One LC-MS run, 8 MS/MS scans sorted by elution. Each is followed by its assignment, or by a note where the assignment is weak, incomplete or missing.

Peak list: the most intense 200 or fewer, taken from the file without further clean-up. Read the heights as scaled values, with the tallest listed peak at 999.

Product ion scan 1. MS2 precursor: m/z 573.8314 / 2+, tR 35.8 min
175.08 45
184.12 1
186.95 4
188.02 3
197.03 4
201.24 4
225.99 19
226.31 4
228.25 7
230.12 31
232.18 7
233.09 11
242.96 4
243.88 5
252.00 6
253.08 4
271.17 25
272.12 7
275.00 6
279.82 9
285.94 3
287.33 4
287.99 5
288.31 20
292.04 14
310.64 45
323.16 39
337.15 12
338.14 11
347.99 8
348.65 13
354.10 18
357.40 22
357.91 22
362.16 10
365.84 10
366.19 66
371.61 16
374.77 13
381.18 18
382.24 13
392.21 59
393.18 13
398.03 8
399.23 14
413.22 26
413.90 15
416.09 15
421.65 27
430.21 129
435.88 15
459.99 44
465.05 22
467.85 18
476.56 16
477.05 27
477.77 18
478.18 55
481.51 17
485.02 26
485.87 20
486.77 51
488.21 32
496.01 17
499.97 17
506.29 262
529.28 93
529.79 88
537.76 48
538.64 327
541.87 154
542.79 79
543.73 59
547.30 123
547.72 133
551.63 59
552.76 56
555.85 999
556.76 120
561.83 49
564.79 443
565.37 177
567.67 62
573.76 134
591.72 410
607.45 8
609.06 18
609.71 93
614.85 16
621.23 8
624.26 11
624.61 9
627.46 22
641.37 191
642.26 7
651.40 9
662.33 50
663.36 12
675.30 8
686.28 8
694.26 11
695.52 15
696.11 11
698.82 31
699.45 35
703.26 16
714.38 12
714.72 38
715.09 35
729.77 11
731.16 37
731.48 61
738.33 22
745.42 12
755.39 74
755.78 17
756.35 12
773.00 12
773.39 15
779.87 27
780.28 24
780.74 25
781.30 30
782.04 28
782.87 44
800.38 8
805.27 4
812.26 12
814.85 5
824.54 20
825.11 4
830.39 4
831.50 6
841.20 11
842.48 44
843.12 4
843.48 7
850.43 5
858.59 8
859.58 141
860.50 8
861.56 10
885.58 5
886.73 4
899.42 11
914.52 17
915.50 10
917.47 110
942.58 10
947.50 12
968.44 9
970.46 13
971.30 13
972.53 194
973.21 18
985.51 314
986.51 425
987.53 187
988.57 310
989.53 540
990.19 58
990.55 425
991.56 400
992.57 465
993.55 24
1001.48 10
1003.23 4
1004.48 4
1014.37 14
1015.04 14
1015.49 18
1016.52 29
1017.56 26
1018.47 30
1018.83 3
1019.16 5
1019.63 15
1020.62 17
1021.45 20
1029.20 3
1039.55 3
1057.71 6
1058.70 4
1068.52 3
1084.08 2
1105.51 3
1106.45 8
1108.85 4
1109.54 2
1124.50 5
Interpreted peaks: 564.79 (parent-18(2+)); 506.29 (b2); 972.53 (b6); 641.37 (y5); 859.58 (b5); 755.39 (y6); 731.48 (b4); 392.21 (b1); 478.18 (a2); 175.08 (y1); 842.48 (b5-17); 488.21 (b2-18); 271.17 (y2-17); 738.33 (y6-17); 288.31 (y2); 393.18 (b1 iso1); 860.50 (b5 iso1); 642.26 (y5 iso1)
Peptide: (+304.21)-SNPQQLR [very likely]
Matched intensity: 16% | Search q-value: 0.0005 | Measured neutral mass: 1145.648 Da

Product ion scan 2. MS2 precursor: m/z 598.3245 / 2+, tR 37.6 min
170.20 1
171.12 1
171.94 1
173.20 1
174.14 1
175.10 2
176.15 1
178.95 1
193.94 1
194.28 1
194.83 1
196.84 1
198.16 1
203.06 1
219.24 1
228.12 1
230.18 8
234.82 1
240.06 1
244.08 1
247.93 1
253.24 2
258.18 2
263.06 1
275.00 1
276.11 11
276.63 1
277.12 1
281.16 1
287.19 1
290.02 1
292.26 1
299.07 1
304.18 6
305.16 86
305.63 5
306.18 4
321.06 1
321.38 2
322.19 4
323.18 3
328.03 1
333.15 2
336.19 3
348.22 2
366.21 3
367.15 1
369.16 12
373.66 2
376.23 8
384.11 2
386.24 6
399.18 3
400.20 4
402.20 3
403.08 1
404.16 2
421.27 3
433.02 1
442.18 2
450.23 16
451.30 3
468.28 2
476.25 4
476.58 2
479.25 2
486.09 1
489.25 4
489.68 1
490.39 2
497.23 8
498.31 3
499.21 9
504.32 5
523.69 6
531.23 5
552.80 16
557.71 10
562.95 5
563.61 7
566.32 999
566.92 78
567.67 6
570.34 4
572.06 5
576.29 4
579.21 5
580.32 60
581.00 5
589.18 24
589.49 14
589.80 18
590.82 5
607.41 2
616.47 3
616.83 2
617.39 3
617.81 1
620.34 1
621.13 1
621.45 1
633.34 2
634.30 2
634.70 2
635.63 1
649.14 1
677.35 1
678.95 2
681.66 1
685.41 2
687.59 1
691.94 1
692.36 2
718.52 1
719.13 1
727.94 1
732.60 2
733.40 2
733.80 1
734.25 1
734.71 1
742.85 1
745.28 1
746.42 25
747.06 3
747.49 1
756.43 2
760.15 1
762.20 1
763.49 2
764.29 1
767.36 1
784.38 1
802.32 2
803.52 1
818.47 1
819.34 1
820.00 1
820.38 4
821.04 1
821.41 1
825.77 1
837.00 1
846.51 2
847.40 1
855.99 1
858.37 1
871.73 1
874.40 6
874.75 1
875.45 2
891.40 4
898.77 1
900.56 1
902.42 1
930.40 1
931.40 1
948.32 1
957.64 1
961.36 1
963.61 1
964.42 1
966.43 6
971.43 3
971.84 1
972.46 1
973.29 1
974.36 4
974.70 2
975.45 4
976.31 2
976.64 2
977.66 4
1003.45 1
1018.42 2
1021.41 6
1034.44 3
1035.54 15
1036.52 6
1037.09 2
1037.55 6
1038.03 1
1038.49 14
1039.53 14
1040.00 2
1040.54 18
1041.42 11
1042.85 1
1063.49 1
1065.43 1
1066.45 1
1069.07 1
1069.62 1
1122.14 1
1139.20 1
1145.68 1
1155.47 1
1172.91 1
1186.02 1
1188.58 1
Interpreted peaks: 305.16 (y2-17); 746.42 (b4)
Peptide: (+304.21)-AQLEQM(+15.99)R [toss-up]
Measured neutral mass: 1194.634 Da

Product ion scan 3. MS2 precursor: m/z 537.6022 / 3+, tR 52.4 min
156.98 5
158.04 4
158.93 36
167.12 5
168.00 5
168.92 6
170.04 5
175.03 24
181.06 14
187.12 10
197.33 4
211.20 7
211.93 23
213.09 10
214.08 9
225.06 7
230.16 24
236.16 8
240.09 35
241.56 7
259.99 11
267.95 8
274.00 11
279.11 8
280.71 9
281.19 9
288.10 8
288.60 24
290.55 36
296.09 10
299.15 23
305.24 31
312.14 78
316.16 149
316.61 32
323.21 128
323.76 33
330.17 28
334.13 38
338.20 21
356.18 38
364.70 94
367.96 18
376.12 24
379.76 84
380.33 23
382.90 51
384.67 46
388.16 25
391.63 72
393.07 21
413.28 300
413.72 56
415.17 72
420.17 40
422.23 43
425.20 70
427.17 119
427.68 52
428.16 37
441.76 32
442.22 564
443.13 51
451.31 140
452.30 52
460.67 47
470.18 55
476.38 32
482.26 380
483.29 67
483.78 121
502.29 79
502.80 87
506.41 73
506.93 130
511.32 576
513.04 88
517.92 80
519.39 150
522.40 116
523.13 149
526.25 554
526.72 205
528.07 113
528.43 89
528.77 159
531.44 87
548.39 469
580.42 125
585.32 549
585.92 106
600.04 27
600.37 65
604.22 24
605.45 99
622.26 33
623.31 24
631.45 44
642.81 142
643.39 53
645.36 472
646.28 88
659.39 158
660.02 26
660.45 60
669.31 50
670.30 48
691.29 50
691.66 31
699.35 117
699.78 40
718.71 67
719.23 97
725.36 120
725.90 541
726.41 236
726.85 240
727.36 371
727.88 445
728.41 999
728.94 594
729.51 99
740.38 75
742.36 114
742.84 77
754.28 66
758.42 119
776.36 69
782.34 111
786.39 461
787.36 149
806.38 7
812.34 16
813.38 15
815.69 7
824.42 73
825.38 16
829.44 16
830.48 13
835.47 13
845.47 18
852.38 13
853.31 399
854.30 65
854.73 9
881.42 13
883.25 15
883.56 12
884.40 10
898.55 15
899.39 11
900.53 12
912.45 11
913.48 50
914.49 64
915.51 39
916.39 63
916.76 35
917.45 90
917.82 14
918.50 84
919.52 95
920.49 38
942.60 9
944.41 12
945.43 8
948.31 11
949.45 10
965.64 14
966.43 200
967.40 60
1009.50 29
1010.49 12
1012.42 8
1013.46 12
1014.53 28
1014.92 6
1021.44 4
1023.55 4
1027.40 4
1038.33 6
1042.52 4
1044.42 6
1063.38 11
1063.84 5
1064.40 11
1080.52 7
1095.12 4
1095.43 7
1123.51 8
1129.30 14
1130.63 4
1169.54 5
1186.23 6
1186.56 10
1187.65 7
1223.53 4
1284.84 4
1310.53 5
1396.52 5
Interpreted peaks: 645.36 (y5); 853.31 (b5); 482.26 (y4); 966.43 (b6); 323.21 (y5(2+)); 580.42 (b2); 483.78 (b6(2+)); 427.17 (b5(2+)); 758.42 (y6); 782.34 (b4); 719.23 (b10(2+)); 646.28 (y5 iso1); 379.76 (y6(2+)); 312.14 (y2); 415.17 (y7(2+)); 425.20 (y3); 483.29 (y4 iso1); 854.30 (b5 iso1); 967.40 (b6 iso1); 420.17 (b1); 175.03 (y1)
Peptide: (+304.21)-DC(+57.02)SDALYGIHR [very likely]
Matched intensity: 18% | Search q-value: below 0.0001 | Measured neutral mass: 1609.785 Da

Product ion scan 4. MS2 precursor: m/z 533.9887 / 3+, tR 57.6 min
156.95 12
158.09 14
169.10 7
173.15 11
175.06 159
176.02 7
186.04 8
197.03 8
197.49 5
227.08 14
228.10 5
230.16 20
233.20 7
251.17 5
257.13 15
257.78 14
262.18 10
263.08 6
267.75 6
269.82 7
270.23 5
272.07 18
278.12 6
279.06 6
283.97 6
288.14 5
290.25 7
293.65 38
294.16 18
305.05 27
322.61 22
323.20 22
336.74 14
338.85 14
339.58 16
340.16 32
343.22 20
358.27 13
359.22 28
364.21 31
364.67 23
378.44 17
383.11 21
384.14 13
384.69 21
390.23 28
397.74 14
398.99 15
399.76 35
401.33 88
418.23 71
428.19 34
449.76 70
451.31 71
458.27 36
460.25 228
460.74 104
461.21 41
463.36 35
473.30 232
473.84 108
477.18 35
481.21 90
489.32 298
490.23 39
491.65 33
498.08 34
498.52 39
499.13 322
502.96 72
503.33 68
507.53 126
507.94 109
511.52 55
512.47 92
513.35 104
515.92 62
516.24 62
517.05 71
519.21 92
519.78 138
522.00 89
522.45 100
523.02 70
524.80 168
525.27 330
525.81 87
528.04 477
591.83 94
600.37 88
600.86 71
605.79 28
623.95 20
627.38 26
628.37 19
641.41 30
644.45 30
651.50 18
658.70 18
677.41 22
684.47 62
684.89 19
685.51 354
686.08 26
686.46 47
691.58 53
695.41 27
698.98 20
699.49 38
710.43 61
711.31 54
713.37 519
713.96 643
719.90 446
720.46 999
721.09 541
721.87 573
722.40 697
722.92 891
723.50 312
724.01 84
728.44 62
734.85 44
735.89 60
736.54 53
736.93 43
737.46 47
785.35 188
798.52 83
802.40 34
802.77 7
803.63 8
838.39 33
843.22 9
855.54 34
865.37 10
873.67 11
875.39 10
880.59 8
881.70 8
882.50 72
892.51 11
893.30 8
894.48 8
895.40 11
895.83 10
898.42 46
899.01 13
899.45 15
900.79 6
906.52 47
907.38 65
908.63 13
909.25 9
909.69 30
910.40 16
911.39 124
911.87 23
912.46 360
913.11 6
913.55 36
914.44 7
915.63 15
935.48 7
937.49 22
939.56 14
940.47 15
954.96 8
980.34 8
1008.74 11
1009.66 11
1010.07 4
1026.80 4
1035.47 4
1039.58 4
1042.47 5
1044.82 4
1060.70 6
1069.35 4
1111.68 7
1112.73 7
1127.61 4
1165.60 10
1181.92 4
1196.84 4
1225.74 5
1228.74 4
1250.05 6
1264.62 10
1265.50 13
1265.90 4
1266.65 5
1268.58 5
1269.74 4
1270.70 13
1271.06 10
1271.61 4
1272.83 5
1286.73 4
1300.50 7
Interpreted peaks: 713.37 (b11(2+)); 528.04 (parent-18(3+)); 685.51 (b4); 489.32 (b2); 785.35 (y7-17); 175.06 (y1); 507.53 (y9(2+)); 513.35 (b8-18(2+)); 522.45 (b8(2+)); 600.37 (b9(2+)); 401.33 (y3); 798.52 (b5); 418.23 (b1); 490.23 (b2 iso1); 458.27 (y8(2+)); 855.54 (b6); 802.40 (y7); 644.45 (y5); 390.23 (a1)
Peptide: (+304.21)-IAPVIGTSRPER [near certain]
Matched intensity: 20% | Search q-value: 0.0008 | Measured neutral mass: 1598.944 Da

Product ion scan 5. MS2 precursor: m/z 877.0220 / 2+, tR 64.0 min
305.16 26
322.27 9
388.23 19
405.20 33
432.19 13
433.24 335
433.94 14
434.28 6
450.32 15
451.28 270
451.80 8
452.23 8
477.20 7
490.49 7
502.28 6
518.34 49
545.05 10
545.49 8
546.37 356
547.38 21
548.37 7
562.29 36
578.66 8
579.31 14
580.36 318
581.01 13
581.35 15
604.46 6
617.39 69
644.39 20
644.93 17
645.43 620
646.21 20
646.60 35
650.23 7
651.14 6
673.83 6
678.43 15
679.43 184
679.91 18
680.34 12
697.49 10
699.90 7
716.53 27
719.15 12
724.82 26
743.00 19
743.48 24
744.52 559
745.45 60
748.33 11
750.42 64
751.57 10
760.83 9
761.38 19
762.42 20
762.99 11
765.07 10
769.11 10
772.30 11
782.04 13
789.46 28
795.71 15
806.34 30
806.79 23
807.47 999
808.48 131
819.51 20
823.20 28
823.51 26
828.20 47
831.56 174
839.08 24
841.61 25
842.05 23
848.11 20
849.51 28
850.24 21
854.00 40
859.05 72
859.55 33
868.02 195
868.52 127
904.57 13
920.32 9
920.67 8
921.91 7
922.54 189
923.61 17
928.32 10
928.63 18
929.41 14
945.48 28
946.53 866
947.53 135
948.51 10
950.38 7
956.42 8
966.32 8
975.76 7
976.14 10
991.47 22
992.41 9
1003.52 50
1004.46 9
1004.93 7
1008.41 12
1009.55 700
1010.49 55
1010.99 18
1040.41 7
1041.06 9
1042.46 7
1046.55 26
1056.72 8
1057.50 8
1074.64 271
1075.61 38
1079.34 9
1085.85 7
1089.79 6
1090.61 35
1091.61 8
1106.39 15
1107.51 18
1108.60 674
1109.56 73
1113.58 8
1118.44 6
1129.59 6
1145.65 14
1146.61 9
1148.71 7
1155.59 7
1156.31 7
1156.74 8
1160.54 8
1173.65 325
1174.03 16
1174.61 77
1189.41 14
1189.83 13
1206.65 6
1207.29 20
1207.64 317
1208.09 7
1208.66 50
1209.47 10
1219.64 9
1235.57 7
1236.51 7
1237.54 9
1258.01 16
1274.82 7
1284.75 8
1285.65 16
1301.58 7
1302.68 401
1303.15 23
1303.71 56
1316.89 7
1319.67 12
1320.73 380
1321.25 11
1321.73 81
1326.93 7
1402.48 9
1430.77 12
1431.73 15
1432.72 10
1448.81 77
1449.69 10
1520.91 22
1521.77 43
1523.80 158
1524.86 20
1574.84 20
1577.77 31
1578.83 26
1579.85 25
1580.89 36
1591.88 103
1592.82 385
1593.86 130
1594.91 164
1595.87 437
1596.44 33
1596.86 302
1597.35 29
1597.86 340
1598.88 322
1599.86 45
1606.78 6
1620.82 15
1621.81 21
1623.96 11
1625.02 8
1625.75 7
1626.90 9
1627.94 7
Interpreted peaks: 807.47 (y5); 946.53 (b6); 1009.55 (y7); 1108.60 (y8); 645.43 (b3); 744.52 (b4); 1302.68 (b10); 1320.73 (y10); 546.37 (b2); 433.24 (b1); 1173.65 (b9); 580.36 (y2); 1207.64 (y9); 1074.64 (b8); 451.28 (y1); 868.02 (parent-18(2+)); 922.54 (y6); 679.43 (y3); 831.56 (b5); 947.53 (b6 iso1); 808.48 (y5 iso1); 1109.56 (y8 iso1); 617.39 (a3); 750.42 (y4); 745.45 (b4 iso1); 1010.49 (y7 iso1); 1003.52 (b7); 518.34 (a2); 1075.61 (b8 iso1); 562.29 (y2-18); 1090.61 (y8-18); 405.20 (a1); 789.46 (y5-18); 716.53 (a4); 991.47 (y7-18); 547.38 (b2 iso1); 923.61 (y6 iso1); 751.57 (y4 iso1); 992.41 (y7-18 iso1); 1004.46 (b7 iso1)
Peptide: (+304.21)-QLVVSDGAVEK(+304.21) [near certain]
Matched intensity: 65% | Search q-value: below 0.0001 | Measured neutral mass: 1752.029 Da

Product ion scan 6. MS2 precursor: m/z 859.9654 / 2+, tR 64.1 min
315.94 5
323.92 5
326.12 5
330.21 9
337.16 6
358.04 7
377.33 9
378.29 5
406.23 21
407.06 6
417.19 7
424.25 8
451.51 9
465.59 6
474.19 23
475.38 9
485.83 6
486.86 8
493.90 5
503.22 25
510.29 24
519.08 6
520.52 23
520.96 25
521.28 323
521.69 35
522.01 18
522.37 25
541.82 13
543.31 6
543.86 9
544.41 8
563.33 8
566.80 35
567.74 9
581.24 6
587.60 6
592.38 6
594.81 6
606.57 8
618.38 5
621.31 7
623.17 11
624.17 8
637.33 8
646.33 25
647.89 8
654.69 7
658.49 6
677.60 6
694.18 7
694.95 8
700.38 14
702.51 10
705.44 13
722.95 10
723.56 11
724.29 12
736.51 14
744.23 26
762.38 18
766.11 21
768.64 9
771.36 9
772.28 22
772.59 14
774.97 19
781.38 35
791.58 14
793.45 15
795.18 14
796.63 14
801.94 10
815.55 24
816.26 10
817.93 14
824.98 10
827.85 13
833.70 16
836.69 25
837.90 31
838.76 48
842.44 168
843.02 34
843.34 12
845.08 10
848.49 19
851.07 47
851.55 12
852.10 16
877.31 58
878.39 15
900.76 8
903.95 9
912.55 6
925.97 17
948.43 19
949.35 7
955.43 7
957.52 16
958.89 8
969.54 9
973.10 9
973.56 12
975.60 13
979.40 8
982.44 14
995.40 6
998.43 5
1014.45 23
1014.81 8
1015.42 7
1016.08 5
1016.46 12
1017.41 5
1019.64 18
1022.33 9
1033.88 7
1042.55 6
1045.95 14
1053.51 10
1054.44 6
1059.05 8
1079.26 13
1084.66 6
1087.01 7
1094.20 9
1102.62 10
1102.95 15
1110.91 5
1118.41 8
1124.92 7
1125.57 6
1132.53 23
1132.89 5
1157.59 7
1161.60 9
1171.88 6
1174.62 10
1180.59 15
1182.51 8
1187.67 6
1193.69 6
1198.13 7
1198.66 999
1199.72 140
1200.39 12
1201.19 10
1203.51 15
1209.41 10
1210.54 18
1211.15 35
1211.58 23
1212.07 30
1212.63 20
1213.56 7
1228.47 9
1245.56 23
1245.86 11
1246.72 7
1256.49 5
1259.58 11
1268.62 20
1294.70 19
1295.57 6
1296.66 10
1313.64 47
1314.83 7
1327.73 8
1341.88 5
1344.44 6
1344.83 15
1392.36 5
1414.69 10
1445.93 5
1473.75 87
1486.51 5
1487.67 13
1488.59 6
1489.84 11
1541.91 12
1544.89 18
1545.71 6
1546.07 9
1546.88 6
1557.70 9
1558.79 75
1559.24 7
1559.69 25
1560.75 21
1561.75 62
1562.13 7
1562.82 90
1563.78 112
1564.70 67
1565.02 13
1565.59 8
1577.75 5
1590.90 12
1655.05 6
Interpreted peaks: 1198.66 (y12); 521.28 (b2); 842.44 (y8); 1199.72 (y12 iso1); 1473.75 (b12); 877.31 (b6); 851.07 (parent-18(2+)); 1313.64 (y13); 744.23 (b5-18); 503.22 (b2-18); 1245.56 (b10); 1132.53 (b9); 1014.45 (y10); 474.19 (y4); 406.23 (b1); 878.39 (b6 iso1); 475.38 (y4 iso1); 1314.83 (y13 iso1); 407.06 (b1 iso1)
Peptide: (+304.21)-TDPSGDAALIVEAR [near certain]
Matched intensity: 46% | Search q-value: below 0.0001 | Measured neutral mass: 1717.916 Da

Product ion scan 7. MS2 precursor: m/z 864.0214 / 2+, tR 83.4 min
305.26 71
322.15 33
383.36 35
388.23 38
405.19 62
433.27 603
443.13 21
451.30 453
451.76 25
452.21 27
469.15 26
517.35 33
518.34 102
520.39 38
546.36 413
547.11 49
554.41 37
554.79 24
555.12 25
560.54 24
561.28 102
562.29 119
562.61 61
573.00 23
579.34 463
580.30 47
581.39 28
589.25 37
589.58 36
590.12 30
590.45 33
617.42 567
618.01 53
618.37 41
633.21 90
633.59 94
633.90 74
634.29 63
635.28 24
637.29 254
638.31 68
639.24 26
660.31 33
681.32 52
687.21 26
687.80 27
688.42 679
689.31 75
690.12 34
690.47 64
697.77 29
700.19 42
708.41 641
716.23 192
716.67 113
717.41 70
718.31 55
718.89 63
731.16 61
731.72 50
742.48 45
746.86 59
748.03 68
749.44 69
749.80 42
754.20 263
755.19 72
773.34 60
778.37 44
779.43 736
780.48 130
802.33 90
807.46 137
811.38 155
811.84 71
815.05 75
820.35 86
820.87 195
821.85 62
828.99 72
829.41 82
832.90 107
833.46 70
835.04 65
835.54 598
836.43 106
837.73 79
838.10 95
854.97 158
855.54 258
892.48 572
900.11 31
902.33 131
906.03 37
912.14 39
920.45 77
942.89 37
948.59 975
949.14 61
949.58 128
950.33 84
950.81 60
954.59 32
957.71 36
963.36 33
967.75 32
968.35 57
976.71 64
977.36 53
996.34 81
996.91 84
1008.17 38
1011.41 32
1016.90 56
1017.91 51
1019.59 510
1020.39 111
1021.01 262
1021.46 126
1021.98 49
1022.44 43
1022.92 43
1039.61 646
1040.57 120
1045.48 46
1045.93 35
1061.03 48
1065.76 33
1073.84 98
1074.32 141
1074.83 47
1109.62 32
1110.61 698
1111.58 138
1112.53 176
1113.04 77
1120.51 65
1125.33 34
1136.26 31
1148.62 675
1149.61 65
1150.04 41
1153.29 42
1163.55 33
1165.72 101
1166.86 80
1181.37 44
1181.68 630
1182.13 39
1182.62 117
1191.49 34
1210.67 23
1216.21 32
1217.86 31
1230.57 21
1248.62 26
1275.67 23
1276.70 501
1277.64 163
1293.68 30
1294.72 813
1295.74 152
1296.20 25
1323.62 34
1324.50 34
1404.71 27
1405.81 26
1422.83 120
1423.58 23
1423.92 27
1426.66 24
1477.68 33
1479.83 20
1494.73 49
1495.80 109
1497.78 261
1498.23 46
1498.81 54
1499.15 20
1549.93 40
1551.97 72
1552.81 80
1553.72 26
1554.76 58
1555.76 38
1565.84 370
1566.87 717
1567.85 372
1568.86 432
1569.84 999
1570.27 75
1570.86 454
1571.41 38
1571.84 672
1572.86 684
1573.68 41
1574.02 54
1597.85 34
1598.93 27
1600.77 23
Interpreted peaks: 948.59 (b6); 1294.72 (y9); 779.43 (y4); 1110.61 (y7); 688.42 (b4); 1148.62 (b8); 1039.61 (y6); 708.41 (y3); 1181.68 (y8); 433.27 (b1); 835.54 (b5); 892.48 (y5); 617.42 (b3); 1019.59 (b7); 1276.70 (b9); 579.34 (y2); 451.30 (y1); 546.36 (b2); 1277.64 (b9 iso1); 854.97 (parent-18(2+)); 1295.74 (y9 iso1); 1111.58 (y7 iso1); 807.46 (a5); 780.48 (y4 iso1); 1040.57 (y6 iso1); 562.29 (y2-17); 1020.39 (b7 iso1); 836.43 (b5 iso1); 561.28 (y2-18); 518.34 (a2); 689.31 (b4 iso1); 1149.61 (b8 iso1); 580.30 (y2 iso1)
Peptide: (+304.21)-QLAAFLAEQK(+304.21) [near certain]
Matched intensity: 47% | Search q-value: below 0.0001 | Measured neutral mass: 1726.028 Da

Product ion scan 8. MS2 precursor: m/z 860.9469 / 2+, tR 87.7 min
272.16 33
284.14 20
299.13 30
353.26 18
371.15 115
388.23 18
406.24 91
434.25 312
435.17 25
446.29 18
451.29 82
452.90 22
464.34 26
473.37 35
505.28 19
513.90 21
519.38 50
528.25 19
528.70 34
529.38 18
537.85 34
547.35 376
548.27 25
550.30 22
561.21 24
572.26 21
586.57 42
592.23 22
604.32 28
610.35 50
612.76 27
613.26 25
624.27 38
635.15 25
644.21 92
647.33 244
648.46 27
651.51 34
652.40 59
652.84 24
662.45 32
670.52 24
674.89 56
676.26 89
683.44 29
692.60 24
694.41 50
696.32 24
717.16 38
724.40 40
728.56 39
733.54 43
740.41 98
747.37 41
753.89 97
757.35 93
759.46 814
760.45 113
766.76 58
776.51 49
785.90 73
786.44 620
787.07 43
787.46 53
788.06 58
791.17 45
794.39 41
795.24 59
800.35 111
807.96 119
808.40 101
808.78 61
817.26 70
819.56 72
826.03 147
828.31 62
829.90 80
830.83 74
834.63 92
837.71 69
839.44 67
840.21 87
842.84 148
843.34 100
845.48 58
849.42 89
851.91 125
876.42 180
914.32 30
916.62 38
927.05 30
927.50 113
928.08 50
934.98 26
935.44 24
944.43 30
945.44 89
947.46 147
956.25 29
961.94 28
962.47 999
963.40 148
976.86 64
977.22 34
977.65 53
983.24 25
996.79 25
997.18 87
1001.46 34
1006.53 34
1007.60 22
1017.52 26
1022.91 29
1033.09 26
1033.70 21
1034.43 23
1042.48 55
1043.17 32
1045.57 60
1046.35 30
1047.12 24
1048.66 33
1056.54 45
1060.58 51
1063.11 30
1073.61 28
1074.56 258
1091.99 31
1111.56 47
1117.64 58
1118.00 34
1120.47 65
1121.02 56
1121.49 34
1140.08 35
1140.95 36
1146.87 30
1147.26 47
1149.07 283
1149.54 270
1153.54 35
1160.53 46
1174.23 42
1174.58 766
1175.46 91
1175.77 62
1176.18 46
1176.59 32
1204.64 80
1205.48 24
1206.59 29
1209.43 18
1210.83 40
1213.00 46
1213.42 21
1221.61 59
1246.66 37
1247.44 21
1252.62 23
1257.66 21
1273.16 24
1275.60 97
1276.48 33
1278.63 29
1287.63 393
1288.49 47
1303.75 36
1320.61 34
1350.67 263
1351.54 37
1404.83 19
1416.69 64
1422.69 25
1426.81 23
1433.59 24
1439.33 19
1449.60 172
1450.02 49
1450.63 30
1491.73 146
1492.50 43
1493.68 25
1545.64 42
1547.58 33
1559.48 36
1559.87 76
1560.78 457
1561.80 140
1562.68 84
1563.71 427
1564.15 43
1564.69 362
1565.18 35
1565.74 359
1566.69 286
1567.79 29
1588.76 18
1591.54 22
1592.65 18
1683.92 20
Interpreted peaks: 962.47 (y7); 759.46 (b4); 1174.58 (y9); 1287.63 (y10); 547.35 (b2); 434.25 (b1); 1350.67 (b8); 1074.56 (b6); 647.33 (y5); 1449.60 (b9); 963.40 (y7 iso1); 851.91 (parent-18(2+)); 371.15 (y3); 760.45 (b4 iso1); 927.50 (b5-18); 644.21 (y10(2+) or b3); 406.24 (a1); 1175.46 (y9 iso1); 945.44 (b5 or y7-17); 1221.61 (b7); 519.38 (a2); 1288.49 (y10 iso1); 1056.54 (b6-18); 1351.54 (b8 iso1); 272.16 (y2); 944.43 (y7-18); 648.46 (y5 iso1); 548.27 (b2 iso1); 435.17 (b1 iso1); 353.26 (y3-18)
Peptide: (+304.21)-ELPDWEFEVPR [near certain]
Matched intensity: 36% | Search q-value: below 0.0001 | Measured neutral mass: 1719.879 Da

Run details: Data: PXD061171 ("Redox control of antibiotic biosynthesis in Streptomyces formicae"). Sample origin: Streptomyces formicae. Peptides were produced with trypsin as the protease. Acquisition details: instrument Orbitrap Eclipse, fragmentation CID. Fragment m/z values are accurate only to about 0.5.